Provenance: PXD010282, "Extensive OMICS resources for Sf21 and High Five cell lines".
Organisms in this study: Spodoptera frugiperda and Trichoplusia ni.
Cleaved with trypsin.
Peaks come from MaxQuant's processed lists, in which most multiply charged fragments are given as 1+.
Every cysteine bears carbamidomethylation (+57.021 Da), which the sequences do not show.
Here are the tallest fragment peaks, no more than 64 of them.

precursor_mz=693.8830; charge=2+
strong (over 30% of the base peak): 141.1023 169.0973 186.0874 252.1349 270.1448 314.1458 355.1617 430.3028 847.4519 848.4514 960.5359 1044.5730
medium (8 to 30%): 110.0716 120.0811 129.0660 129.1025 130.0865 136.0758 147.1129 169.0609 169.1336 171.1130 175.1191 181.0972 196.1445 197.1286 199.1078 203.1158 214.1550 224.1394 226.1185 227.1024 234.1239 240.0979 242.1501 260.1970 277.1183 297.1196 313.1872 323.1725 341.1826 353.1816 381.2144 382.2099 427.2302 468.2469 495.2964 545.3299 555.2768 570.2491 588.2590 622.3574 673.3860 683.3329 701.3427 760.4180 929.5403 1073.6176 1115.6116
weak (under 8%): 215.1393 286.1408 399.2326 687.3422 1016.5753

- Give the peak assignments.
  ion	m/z
y1 +K	147.1129
y2 +L	260.1970
y4 +GL	430.3028
y5 +D	545.3299
y7 +GA	673.3860
y8 +S	760.4180
y9 +S	847.4519
y10 +L	960.5359
y11 +I	1073.6176
b2 +GQ	186.0874
b3 +Q	314.1458
b4 +I	427.2302
y1-H2O	129.1025
y1-NH3	130.0865
b2-NH3	169.0609
b3-NH3	297.1196
a4	399.2326
internal-DGL	286.1408

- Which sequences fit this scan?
  * GQQILSSGADGLLK | 99%

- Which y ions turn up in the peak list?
  y1, y2, y4, y5, y7, y8, y9, y10 and y11.

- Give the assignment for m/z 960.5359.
  The annotation at m/z 960.5359 is y10, which stands for the last 10 residues (LSSGADGLLK), charge 1+.